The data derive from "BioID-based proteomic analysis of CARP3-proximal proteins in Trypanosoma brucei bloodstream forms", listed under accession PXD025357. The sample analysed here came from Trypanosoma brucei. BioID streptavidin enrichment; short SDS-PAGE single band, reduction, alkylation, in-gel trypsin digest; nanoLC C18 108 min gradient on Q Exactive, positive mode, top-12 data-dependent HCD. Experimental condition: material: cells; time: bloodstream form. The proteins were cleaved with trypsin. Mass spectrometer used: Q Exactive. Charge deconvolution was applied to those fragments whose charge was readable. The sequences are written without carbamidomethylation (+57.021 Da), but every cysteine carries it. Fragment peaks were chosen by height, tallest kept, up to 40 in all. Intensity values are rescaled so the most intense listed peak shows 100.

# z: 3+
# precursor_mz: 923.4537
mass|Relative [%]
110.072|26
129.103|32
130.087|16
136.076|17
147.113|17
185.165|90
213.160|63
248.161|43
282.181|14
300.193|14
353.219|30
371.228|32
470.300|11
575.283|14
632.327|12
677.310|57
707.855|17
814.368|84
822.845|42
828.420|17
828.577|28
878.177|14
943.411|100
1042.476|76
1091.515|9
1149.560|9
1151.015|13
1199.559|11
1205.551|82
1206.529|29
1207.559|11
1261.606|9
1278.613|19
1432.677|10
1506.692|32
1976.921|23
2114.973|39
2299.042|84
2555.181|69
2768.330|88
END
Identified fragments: 110.072 = imm H, 129.103 = y1-H2O, 130.087 = y1-NH3, 136.076 = imm Y, 147.113 = y1, 185.165 = a2, 213.160 = b2, 248.161 = y2, 282.181 = b3-H2O, 300.193 = b3, 353.219 = b4-H2O, 371.228 = b4, 470.300 = b5, 575.283 = b11++, 677.310 = y6, 814.368 = y7, 943.411 = y8, 1042.476 = y9, 1149.560 = b11, 1199.559 = y21++, 1205.551 = y10, 1278.613 = y23++, 1506.692 = y13, 1976.921 = y17, 2299.042 = y20
Best match: VLSAVGQHNDQLSTLYVEHANDETK
Posterior probability: 0.99
Modifications: none
Elemental formula: C118H186N34O43
Calculated monoisotopic mass: 2767.3413 Da
Precursor mass error: -0.7 ppm
Share of listed intensity explained: 71%
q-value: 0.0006
Protein: Phosphoinositide-binding protein, putative (Tb09.211.4240, Q38D86)
Protein's organism: Trypanosoma brucei
Precursor neutral mass: 2767.339 Da
Residues whose order the peaks leave open: V1-L2, G6-H8, N9-Q11, S13-L15, A20-E23